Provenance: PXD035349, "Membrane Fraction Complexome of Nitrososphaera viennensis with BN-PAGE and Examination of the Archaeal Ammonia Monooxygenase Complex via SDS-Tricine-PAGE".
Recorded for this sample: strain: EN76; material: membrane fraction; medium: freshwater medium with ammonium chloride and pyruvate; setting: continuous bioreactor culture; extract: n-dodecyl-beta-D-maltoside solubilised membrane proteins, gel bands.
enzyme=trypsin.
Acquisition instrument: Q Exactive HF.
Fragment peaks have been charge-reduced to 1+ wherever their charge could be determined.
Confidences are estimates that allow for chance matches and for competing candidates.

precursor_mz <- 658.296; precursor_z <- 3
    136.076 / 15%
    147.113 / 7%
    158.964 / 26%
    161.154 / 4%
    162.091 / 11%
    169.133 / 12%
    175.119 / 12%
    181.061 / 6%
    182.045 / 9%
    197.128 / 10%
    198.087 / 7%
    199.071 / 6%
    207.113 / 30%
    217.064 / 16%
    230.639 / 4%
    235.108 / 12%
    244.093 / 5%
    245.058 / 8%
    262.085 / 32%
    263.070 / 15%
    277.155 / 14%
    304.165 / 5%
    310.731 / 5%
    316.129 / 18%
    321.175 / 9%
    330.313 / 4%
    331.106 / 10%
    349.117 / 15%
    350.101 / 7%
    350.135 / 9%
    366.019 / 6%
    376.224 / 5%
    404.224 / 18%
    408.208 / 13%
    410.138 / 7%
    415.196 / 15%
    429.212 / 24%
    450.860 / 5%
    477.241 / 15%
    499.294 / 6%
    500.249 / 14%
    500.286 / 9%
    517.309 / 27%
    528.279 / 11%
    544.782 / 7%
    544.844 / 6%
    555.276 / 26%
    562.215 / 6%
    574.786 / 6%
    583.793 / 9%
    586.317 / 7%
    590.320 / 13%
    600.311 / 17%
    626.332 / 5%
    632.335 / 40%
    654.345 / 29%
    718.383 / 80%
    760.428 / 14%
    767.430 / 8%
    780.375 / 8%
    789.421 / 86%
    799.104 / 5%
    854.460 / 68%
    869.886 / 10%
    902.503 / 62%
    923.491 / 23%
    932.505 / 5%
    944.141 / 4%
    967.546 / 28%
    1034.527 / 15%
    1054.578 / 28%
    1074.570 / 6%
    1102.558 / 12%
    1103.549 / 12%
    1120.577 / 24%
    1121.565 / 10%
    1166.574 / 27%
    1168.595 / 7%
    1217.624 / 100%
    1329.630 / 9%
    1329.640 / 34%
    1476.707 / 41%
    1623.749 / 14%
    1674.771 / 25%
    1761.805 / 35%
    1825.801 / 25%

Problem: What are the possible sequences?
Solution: FSDM(ox)FYDQYKDLGATR - confident, 99%

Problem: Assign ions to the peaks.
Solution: 136.076 (Y immonium); 175.119 (y1); 207.113 (a2); 235.108 (b2); 350.101 (internal SDM(ox)); 350.135 (b3); 404.224 (y4); 410.138 (internal DM(ox)F); 499.294 (y5-H2O); 500.286 (y5-NH3); 517.309 (y5); 574.786 (y10-H2O 2+); 583.793 (y10 2+); 632.335 (y6); 760.428 (y7); 869.886 (y14 2+); 923.491 (y8); 1034.527 (y9-NH3); 1166.574 (y10); 1329.640 (y11); 1476.707 (y12); 1623.749 (y13); 1674.771 (y14-CH4SO); 1761.805 (y15-CH4SO); 1825.801 (y15)

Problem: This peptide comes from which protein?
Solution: Uncharacterized protein (NVIE_005910, A0A060HGU1), residues 634 to 649.

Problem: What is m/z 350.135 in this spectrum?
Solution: Ion b3 is the peak at m/z 350.135: the first 3 residues (FSD), charge 1+.

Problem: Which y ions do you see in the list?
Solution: y1, y4, y5, y6, y7, y8, y10, y11, y12, y13, y14 and y15.